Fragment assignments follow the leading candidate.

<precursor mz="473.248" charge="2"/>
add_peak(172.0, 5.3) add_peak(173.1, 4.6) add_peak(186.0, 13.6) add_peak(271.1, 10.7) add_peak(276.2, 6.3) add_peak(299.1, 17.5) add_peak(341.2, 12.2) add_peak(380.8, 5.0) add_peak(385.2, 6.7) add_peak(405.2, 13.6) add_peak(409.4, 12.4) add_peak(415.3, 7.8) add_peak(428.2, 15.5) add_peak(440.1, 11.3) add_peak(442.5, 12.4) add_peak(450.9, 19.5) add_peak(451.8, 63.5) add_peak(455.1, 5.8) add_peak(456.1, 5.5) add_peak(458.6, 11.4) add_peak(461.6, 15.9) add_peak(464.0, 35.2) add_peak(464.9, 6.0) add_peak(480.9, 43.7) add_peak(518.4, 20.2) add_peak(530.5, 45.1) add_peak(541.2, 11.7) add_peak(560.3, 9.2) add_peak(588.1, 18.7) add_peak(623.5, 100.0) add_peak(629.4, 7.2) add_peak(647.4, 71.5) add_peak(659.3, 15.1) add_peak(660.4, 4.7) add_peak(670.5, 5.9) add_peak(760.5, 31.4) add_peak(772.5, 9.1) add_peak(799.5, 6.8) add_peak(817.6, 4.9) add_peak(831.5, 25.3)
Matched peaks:
ion	m/z
y2+ +EK	276.2
y3+ +E	405.2
y4+ +L	518.4
y5+ +E	647.4
y6+ +I	760.5
y6++	380.8
y7+ +A	831.5
b2+ +(+43.01)-AA	186.0
b3+ +I	299.1
b4+ +E	428.2
b5+ +L	541.2
b6+ +E	670.5
b7+ +E	799.5
y5-H2O+	629.4
a3+	271.1
precursor-H2O++	464.0
Leading candidate: (+43.01)-AAIELEEK
Estimated probability: 85%
Could also be: nothing close
Elemental formula: C40H68N10O16
Theoretical neutral mass: 944.4815 Da
Bonds covered: 7 of 7
Protein: SPbeta prophage-derived stress response protein SCP1 (yorD, P68575)
Residues: 66-73
Species: Bacillus subtilis
Residues whose order the peaks leave open: none

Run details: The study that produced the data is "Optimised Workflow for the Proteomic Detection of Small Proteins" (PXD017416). Sampled organism(s): Bacillus subtilis subsp. subtilis str. 168. Conditions of this sample: strain: 168 trp+; material: cells; extract: Lys-C digest; method: LTQ Orbitrap Elite, CID. Peptide fragmentation: CID. MS2 resolution: low (0.5 m/z tolerance).